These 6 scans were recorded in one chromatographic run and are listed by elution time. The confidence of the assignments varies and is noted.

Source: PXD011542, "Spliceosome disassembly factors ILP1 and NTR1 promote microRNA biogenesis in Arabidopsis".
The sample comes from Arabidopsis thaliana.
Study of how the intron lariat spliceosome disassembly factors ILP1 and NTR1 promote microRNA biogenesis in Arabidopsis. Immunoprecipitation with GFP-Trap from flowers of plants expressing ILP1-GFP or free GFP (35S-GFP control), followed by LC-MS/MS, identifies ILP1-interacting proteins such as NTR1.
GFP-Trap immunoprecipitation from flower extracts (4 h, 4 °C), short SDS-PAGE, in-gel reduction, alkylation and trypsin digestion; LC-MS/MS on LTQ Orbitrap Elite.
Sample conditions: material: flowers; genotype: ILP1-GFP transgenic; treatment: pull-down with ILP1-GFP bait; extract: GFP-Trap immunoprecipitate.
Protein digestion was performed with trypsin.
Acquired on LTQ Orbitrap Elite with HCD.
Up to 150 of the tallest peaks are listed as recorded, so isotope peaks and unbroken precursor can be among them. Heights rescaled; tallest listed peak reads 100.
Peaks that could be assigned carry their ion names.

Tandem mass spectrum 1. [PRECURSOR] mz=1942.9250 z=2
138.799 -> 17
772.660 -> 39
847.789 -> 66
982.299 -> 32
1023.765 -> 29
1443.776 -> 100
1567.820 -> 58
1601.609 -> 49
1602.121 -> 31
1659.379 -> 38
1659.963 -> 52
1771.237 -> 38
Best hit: none found

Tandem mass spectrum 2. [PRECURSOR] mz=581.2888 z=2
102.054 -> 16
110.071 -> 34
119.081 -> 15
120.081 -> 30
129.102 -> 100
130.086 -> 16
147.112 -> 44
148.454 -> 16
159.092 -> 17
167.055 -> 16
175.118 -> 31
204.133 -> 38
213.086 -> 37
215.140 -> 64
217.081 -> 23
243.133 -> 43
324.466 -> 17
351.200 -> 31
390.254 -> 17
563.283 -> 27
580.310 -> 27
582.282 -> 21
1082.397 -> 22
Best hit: no confident match

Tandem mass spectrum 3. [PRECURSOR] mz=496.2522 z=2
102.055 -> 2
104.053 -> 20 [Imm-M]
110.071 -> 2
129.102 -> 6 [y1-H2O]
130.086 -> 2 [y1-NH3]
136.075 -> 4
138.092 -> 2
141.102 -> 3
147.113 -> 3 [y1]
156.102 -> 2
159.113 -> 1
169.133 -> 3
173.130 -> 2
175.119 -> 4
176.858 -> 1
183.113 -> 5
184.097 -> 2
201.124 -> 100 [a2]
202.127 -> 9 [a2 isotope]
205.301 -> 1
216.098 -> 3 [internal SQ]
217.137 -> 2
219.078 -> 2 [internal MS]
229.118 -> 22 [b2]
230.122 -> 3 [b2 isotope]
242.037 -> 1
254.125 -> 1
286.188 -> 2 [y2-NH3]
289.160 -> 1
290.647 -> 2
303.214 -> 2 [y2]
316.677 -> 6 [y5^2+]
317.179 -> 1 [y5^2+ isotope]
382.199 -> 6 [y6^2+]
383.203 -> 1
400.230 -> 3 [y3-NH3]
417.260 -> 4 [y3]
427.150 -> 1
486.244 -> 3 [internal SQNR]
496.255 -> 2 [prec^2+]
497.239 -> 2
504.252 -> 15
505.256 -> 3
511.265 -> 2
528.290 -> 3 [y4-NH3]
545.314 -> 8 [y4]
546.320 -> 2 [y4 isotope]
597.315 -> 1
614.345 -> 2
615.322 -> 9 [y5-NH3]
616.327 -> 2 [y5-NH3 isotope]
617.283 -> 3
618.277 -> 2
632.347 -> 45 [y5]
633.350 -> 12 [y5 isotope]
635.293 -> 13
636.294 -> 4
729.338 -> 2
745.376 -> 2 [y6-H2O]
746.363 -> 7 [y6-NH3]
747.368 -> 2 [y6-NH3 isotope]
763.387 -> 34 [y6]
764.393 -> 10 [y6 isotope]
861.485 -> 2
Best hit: DLMSQNRK
Assignment confidence: 98%
Not ruled out: none found

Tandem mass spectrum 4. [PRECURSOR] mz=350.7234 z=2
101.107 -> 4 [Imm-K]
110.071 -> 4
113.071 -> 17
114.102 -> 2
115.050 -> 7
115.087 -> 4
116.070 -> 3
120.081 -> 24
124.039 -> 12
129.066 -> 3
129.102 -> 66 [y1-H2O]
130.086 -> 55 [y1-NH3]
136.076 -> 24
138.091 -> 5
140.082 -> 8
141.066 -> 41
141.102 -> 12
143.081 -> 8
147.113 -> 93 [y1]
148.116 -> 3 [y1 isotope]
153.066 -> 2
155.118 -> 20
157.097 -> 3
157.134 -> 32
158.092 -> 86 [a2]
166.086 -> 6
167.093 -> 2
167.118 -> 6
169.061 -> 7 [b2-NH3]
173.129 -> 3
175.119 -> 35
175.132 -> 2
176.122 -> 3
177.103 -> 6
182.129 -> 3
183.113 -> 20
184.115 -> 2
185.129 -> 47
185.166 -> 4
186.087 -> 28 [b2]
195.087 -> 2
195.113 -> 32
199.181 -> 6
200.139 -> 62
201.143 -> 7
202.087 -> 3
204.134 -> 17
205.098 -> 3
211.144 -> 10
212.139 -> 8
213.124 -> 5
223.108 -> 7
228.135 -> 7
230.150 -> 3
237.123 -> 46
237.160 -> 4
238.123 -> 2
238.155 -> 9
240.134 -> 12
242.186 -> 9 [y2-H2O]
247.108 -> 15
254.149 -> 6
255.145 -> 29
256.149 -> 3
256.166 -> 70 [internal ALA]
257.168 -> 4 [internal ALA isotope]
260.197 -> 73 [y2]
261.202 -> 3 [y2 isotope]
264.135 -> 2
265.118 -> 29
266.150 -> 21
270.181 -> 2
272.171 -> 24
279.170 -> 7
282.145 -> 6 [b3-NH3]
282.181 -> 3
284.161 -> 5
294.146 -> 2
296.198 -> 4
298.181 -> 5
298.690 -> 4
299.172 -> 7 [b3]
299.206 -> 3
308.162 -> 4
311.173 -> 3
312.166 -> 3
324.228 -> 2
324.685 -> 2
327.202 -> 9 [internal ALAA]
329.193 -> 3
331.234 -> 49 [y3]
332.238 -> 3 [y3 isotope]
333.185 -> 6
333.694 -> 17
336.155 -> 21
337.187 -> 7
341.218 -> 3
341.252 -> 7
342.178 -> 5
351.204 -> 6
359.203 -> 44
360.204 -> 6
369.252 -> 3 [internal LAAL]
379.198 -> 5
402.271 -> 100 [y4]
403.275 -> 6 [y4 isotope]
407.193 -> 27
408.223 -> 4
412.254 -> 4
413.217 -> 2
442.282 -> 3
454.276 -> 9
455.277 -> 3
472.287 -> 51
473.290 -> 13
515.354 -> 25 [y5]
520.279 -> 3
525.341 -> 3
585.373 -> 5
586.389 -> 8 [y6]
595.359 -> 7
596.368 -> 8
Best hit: NALAALK
Assignment confidence: 90%
Not ruled out: none found

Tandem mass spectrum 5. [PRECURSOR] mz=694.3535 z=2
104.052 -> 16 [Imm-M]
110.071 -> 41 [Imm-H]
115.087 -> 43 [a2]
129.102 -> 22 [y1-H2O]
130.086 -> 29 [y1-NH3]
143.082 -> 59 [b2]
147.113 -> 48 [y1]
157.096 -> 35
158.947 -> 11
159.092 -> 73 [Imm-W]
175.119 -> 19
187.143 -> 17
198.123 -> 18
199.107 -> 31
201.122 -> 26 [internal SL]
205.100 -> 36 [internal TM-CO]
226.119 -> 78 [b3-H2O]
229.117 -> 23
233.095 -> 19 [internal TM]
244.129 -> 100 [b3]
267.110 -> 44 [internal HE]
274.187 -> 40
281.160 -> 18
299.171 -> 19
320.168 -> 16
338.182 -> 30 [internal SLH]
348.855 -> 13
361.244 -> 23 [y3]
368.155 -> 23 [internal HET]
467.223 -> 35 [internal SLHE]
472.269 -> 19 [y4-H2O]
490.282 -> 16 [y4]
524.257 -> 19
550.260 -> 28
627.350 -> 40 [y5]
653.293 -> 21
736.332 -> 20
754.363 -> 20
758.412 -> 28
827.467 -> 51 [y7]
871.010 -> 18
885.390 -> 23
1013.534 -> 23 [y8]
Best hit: AATMWSLHETIK
Assignment confidence: 98%
Not ruled out: none found

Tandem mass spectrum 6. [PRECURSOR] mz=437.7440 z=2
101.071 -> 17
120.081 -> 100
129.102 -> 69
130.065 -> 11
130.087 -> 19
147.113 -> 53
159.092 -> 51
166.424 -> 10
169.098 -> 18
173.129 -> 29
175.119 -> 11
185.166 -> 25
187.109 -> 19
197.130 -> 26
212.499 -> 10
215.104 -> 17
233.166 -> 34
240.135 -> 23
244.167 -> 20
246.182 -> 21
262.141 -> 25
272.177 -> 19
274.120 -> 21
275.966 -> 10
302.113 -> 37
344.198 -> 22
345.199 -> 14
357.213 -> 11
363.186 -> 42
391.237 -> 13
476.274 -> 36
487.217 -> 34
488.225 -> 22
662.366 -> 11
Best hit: unknown